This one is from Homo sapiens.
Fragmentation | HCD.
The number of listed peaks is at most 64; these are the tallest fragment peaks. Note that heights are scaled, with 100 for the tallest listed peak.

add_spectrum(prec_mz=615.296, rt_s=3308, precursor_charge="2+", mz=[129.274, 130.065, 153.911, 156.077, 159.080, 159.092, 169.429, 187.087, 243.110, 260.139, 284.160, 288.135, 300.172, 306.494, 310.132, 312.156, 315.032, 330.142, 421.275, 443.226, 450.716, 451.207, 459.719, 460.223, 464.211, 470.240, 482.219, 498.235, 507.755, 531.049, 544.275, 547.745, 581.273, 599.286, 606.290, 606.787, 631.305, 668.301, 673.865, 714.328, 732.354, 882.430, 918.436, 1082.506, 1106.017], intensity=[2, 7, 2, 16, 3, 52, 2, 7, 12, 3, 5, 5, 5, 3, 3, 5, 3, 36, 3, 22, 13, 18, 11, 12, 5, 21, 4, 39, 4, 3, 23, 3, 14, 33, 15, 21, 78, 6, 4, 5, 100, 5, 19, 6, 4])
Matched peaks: 732.354: y7 | 631.305: y6 | 159.092: immonium W | 498.235: b4 | 330.142: y3 | 599.286: b5 | 544.275: y5 | 443.226: y4 | 606.787: parent-NH3²⁺ | 470.240: a4 | 918.436: y8 | 156.077: y1 | 606.290: parent-H2O²⁺ | 581.273: b5-H2O | 450.716: y8-H2O²⁺ | 460.223: y8²⁺+i | 243.110: y2 | 459.719: y8²⁺ | 668.301: b6-H2O | 882.430: b8-H2O | 312.156: b3 | 300.172: internal IW | 288.135: internal WT | 284.160: a3 | 260.139: internal WT-CO
ID: [-17.0265]-QSIWTSTISSH
Certainty: confident
Alternatives: none
Modifications: cyclisation to pyroglutamate on the N-terminus
Chemical formula: C54H80N14O19
Calculated monoisotopic mass: 1228.5724 Da
Cleavages seen: 8 of 10
Observed mass: 1228.577 Da
Residues the ladder does not order: Q1-I3